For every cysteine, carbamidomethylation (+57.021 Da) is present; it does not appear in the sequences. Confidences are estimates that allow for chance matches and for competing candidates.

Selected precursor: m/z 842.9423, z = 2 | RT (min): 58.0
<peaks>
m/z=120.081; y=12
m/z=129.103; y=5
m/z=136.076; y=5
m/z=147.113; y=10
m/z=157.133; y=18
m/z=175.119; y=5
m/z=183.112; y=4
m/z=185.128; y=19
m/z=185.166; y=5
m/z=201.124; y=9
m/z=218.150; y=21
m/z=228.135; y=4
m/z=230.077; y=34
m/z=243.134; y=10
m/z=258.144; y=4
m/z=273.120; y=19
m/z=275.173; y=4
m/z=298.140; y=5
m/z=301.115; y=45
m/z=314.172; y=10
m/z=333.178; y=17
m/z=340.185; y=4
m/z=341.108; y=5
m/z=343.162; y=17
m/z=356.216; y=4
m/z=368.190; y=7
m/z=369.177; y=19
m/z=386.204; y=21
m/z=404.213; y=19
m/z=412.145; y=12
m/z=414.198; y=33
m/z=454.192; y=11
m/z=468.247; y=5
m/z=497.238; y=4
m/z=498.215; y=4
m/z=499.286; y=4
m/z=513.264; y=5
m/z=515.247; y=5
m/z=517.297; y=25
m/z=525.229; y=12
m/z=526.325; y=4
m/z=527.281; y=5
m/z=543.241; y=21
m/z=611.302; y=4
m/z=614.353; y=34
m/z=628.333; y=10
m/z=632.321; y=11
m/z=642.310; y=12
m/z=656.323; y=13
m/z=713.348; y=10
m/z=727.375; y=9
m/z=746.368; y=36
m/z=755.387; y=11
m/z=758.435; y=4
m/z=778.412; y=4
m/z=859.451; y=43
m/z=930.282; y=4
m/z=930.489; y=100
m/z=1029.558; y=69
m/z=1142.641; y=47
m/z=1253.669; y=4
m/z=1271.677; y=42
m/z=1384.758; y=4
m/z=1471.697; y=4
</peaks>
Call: GGDALELVAINDLADAK
ID confidence: favoured, 75%
Runners-up: GEGGLELVAINDLADAK (outside chance, 25%)
The evidence is split between these peptides.
Neutral mass: 1683.870 Da
Ion assignments under the best match: 930.489: y(9) | 1029.558: y(10) | 1142.641: y(11) | 301.115: b(4) | 859.451: y(8) | 1271.677: y(12) | 746.368: y(7) | 230.077: b(3) | 414.198: b(5) | 517.297: y(5) | 218.150: y(2) | 386.204: y(4)-H2O | 543.241: b(6) | 273.120: a(4) | 404.213: y(4) | 185.128: int(AL) | 157.133: int(AL-CO) | 343.162: int(IND) | 333.178: y(3) | 656.323: b(7) | 525.229: b(6)-H2O | 755.387: b(8) | 632.321: y(6) | 314.172: int(ALE) | 628.333: a(7) | 243.134: int(LE) | 147.113: y(1) | 201.124: y(2)-NH3 | 129.103: y(1)-H2O | 515.247: a(6) | 1384.758: y(13) | 228.135: int(IN) | 1253.669: y(12)-H2O | 499.286: y(5)-H2O | 356.216: int(LEL)

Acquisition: Recorded for this sample: organism: biofilm bacterial community (Sphingomonas, Caulobacter, Acidovorax); material: biofilm scraped from pool wall; setting: storage pool for radioactive materials in a nuclear facility. Digestion: trypsin. Instrument used: Q Exactive HF.